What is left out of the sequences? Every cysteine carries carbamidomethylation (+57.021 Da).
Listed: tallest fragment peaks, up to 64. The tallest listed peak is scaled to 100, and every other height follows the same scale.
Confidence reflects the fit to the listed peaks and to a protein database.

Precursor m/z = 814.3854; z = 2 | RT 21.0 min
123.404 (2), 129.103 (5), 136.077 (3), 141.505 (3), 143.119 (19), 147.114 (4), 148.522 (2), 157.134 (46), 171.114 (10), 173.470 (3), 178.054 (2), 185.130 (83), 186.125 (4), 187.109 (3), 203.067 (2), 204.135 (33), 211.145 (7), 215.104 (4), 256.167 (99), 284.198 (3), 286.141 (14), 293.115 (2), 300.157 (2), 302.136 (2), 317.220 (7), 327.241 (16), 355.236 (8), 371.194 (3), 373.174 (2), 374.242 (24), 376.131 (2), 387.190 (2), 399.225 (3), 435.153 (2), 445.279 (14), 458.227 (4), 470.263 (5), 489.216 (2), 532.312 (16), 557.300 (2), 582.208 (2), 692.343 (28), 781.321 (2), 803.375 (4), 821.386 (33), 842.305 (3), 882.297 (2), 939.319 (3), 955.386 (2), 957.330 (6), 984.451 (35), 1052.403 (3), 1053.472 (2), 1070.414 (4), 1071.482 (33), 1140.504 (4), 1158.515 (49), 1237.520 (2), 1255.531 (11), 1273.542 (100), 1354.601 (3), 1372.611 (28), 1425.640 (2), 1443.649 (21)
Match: ALAVDSSYECSAGIGK
Probability correct: 99%
Modified residues: only the fixed ones; Theoretical neutral mass: 1626.7559 Da; Precursor mass error: +0.2 ppm; Matched intensity: 92%; Bond coverage: 14 of 15; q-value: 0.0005; Order taken from the database: A1-L2
Ion assignments:
129.103	y1-H2O
136.077	imm(Y)
143.119	internal AV-CO
147.114	y1
157.134	a2
171.114	internal AV
185.130	b2
186.125	y2-H2O
187.109	y2-NH3
203.067	internal DS
204.135	y2
215.104	internal VD
256.167	b3
284.198	internal LAV
286.141	internal AVD
293.115	internal YE
302.136	internal VDS
317.220	y3
327.241	a4
355.236	b4
373.174	internal AVDS
374.242	y4
376.131	internal CSAG
399.225	internal LAVD
445.279	y5
470.263	b5
532.312	y6
557.300	b6
692.343	y7
803.375	y8-H2O
821.386	y8
984.451	y9
1053.472	y10-H2O
1071.482	y10
1140.504	y11-H2O
1158.515	y11
1255.531	y12-H2O
1273.542	y12
1354.601	y13-H2O
1372.611	y13
1425.640	y14-H2O
1443.649	y14

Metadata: Sampled organism(s): Candidatus Kuenenia stuttgartensis. The sample: run type: fraction series; strain: CSTR1; material: cell extract; extract: size exclusion fraction F17 (0.5 mL); fraction: F17. The protein sample was treated with trypsin for digestion. Spectra were acquired by HCD fragmentation; the instrument was Orbitrap Fusion.